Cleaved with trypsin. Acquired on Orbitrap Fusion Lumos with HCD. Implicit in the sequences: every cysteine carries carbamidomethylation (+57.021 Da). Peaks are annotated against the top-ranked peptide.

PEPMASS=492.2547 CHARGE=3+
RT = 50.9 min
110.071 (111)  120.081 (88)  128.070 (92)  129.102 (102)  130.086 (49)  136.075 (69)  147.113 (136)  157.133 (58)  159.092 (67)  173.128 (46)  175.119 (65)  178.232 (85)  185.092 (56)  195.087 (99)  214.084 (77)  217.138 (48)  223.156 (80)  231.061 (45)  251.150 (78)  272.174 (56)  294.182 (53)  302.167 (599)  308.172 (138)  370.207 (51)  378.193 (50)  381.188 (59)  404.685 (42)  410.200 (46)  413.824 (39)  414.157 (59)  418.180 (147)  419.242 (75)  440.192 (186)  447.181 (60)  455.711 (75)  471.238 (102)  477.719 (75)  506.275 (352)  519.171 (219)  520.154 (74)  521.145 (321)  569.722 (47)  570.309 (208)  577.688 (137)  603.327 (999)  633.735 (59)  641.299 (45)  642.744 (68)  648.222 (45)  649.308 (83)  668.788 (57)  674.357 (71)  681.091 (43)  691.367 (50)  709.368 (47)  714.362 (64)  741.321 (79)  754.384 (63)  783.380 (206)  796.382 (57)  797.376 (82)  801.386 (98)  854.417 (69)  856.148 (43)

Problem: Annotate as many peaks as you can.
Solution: 175.119: y1 +R, 272.174: y2 +P, 419.242: y3 +F, 506.275: y4 +S, 603.327: y5 +P, 302.167: y5++, 674.357: y6 +A, 709.368: y13++, 195.087: b2 +GH, 308.172: b3 +I, 471.238: b4 +Y, 570.309: b5 +V, 714.362: b7 +SG, 801.386: b8 +S, 783.380: b8-H2O, 854.417: b9-H2O, 185.092: internal PS, 223.156: internal HI-CO, 251.150: internal HI, 110.071: imm. H, 120.081: imm. F, 136.075: imm. Y

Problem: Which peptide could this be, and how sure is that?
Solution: GHIYVSGSAPSFPR (confidence 99%)

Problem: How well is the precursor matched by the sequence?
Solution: The m/z should be 492.2528 in theory, so the error is +3.9 ppm.

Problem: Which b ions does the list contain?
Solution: b2, b3, b4, b5, b7 and b8.

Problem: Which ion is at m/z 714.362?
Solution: m/z: 714.362 | Ion: b7 | Description: the first 7 residues (GHIYVSG), charge 1+

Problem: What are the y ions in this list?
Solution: y1, y2, y3, y4, y5, y6 and y13.